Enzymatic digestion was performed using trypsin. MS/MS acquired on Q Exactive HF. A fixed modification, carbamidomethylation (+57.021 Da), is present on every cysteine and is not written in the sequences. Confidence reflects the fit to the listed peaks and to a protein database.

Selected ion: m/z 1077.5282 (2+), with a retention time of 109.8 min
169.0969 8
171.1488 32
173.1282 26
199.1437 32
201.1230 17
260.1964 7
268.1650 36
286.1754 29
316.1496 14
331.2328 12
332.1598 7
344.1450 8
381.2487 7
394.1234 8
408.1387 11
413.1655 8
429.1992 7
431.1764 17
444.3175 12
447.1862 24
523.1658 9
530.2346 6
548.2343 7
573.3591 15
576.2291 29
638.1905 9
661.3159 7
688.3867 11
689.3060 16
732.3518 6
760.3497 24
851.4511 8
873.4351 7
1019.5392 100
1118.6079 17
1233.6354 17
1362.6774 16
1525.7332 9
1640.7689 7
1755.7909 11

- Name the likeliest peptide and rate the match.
  1. VVSIDDYEDVPAYDELALK	0.99

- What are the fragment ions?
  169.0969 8 PA internal
171.1488 32 a2
173.1282 26 SI-CO internal
199.1437 32 b2
201.1230 17 SI internal
260.1964 7 y2
268.1650 36 b3-H2O
286.1754 29 b3
316.1496 14 SID internal
331.2328 12 y3
332.1598 7 PAY internal
344.1450 8 IDD internal
381.2487 7 b4-H2O
394.1234 8 DDY internal
408.1387 11 DYE internal
413.1655 8 n/a
429.1992 7 DELA internal
431.1764 17 SIDD internal
444.3175 12 y4
447.1862 24 PAYD internal
523.1658 9 DDYE internal
530.2346 6 n/a
548.2343 7 n/a
573.3591 15 y5
576.2291 29 PAYDE internal
638.1905 9 n/a
661.3159 7 n/a
688.3867 11 y6
689.3060 16 n/a
732.3518 6 n/a
760.3497 24 n/a
851.4511 8 y7
873.4351 7 n/a
1019.5392 100 y9
1118.6079 17 y10
1233.6354 17 y11
1362.6774 16 y12
1525.7332 9 y13
1640.7689 7 y14
1755.7909 11 y15

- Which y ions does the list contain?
  y2, y3, y4, y5, y6, y7, y9, y10, y11, y12, y13, y14 and y15.

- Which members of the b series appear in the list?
  b2 and b3.